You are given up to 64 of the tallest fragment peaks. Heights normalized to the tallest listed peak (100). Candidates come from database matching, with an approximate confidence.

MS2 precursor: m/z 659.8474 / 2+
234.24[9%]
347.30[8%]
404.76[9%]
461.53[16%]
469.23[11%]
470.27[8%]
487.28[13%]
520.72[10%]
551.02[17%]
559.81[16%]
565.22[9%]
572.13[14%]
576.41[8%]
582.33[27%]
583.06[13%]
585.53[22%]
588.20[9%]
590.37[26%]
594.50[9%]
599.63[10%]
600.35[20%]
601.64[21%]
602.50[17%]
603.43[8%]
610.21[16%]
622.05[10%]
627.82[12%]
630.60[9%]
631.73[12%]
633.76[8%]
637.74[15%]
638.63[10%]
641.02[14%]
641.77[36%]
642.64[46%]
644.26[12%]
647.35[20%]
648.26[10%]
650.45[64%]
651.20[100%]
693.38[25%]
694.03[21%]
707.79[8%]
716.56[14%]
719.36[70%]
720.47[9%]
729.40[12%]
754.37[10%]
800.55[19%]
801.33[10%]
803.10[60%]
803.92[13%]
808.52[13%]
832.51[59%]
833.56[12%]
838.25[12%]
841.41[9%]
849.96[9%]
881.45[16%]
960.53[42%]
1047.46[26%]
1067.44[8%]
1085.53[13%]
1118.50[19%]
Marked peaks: y2 +SK (234.24), y3 +L (347.30), y5 +EN (590.37), y6 +E (719.36), y7 +I (832.51), y8 +Q (960.53), y9 +S (1047.46), y10 +A (1118.50), y10^2 (559.81), b5 (487.28), b6 +I (600.35), b7 +E (729.40), b10 +ENL (1085.53), b5-H2O (469.23), b6-H2O (582.33), b8-NH3 (841.41), parent-H2O^2 (651.20), y6 iso1 (720.47), y7 iso1 (833.56)
ID: LSASQIEENLSK, 99%
Chemical formula: C55H95N15O22
Theoretical neutral mass: 1317.6776 Da
Order taken from the database: L1-S2, E8-N9, S11-K12

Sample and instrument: Species in the dataset: Bathymodiolus thermophilus and Bathymodiolus azoricus. Experimental condition: material: gill tissue. Protease for the digest: trypsin. Fragment masses are of low resolution, good to about 0.5 m/z.